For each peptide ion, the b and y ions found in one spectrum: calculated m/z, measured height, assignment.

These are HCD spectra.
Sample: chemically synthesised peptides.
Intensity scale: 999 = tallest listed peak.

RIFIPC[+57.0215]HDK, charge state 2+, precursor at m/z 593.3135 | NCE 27
147.113 <111> y1, 262.140 <279> y2
270.192 <18> b2, 394.218 <16> b6^2
399.199 <169> y3, 462.747 <114> b7^2
515.263 <16> y8^2, 520.261 <999> b8^2
530.345 <618> b4, 559.229 <52> y4
627.398 <45> b5, 656.282 <483> y5
769.366 <31> y6, 787.428 <311> b6
916.435 <33> y7, 924.487 <227> b7
1029.519 <51> y8, 1039.514 <135> b8

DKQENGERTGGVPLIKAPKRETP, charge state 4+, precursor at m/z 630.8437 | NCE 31
116.071 <283> y1, 244.129 <213> b2
364.208 <107> y6^2, 399.727 <98> y7^2
463.775 <144> y8^2, 598.655 <147> b17^3
674.048 <205> y19^3, 684.829 <122> b13^2
717.062 <359> y20^3, 727.410 <509> y6
741.371 <277> b14^2, 759.749 <999> y21^3
797.913 <146> b15^2, 798.447 <400> y7
802.435 <105> b22^3, 926.542 <128> y8

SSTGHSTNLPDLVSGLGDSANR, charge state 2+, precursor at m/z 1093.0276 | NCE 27
175.119 <53> y1, 289.162 <23> y2
360.199 <37> y3, 447.231 <407> y4
470.199 <323> b5, 557.231 <216> b6
562.258 <43> y5, 619.279 <195> y6
650.828 <8> y13^2, 658.279 <125> b7
732.363 <35> y7, 772.322 <236> b8
789.385 <145> y8, 858.432 <45> y17^2
876.417 <439> y9, 885.406 <871> b9
926.961 <127> y18^2, 955.472 <99> y19^2
975.485 <158> y10, 982.459 <28> b10
1005.996 <106> y20^2, 1049.512 <34> y21^2
1088.569 <275> y11, 1097.486 <156> b11
1203.596 <36> y12, 1210.570 <88> b12
1300.649 <999> y13, 1309.638 <185> b13
1396.670 <35> b14, 1413.733 <136> y14
1453.692 <10> b15, 1527.776 <124> y15
1566.776 <36> b16, 1623.797 <9> b17
1628.824 <130> y16, 1715.856 <158> y17
1738.824 <84> b18

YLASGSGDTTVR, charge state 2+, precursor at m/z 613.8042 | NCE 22
175.119 <25> y1, 274.187 <10> y2
277.155 <833> b2, 348.192 <288> b3
375.235 <15> y3, 396.696 <10> y8^2
435.224 <102> b4, 440.212 <25> y9^2
475.731 <225> y10^2, 476.283 <20> y4
492.245 <38> b5, 532.273 <88> y11^2
579.277 <36> b6, 591.310 <30> y5
636.299 <5> b7, 648.331 <136> y6
735.363 <131> y7, 751.326 <14> b8
792.385 <299> y8, 852.373 <5> b9
879.417 <480> y9, 950.454 <999> y10
953.421 <3> b10, 1052.490 <7> b11
1063.538 <29> y11

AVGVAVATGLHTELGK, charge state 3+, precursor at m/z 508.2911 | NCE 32
147.113 <69> y1, 171.113 <750> b2
204.134 <190> y2, 228.134 <999> b3
317.218 <116> y3, 327.203 <182> b4
342.687 <35> y6^2, 398.240 <65> b5
427.740 <61> y8^2, 446.261 <44> y4
478.264 <205> y9^2, 513.783 <393> y10^2
547.309 <133> y5, 563.317 <269> y11^2
598.835 <381> y12^2, 648.370 <32> y13^2
669.393 <13> b8, 676.880 <203> y14^2
684.367 <215> y6, 797.452 <62> y7
854.473 <275> y8, 955.521 <368> y9
1026.558 <576> y10, 1125.626 <97> y11
1196.663 <69> y12, 1206.648 <10> b13